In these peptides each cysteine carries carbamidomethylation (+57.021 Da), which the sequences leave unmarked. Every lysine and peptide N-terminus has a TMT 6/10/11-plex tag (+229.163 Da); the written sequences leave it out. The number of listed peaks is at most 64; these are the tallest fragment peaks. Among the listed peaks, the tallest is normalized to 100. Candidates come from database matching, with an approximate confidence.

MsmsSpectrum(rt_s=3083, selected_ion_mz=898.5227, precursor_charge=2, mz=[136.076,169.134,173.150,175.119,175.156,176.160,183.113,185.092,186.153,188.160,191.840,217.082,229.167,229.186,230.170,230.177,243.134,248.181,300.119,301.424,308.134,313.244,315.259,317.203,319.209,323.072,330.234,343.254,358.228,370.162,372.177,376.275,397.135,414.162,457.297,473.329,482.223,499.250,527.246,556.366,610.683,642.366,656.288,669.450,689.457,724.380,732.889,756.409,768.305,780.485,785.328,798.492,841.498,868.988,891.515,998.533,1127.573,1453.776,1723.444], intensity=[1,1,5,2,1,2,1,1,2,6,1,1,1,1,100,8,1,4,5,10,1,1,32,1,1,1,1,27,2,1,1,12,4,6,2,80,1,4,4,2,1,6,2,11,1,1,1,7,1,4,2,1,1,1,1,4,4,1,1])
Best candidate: IPSDNLEEPVPK (confidence 90%)
Calculated mass: 1795.0133 Da
Mass error: +9.8 ppm
Bonds covered: 7 of 11
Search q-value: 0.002
Taxon: Mus musculus
Neutral mass: 1795.031 Da
Ion assignments:
185.092,internal PS
230.170,intact tag
243.134,internal LE
300.119,internal PSD
315.259,a1
343.254,b1
372.177,internal LEE
376.275,y1
414.162,internal PSDN
473.329,y2
527.246,internal PSDNL
642.366,b4
656.288,internal PSDNLE
669.450,y4
756.409,b5
780.485,y5-H2O
798.492,y5
998.533,b7
1127.573,b8
1453.776,y11

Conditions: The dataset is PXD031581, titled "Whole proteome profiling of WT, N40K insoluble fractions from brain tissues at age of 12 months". Source organism: Mus musculus. Sample conditions: run type: fraction series; material: hippocampus; time: 12 months of age; extract: RIPA-insoluble fraction (8 M urea, 2% SDS); tmt mix: wild type and N40K transgenic; fraction: 36. Protein cleavage by trypsin. Mass spectrometer Q Exactive HF, fragmentation HCD.